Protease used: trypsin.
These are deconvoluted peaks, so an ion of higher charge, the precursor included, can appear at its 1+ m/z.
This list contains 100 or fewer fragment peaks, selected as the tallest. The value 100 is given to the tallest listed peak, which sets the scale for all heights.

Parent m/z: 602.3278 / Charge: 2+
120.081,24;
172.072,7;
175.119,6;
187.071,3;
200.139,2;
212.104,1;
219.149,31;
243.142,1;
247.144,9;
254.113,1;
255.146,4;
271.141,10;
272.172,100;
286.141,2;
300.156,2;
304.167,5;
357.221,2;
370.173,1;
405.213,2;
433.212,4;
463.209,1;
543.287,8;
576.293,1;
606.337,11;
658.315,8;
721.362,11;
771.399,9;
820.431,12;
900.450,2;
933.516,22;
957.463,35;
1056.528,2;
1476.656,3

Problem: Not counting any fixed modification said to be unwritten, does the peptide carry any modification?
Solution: None to report.

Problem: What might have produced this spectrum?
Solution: NGVLVDGVFQR (99%)

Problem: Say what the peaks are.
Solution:
ion	m/z
imm. F	120.081
b2	172.072
y1	175.119
b3-17	254.113
b3	271.141
int. GVF	304.167
y5	606.337
y6	721.362
y7	820.431
y8	933.516

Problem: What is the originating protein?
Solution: Forkhead box protein K1 (LOC118263974, A0A9R0EGM4, Spodoptera frugiperda), residues 101 to 111 (shared; other genes: 2).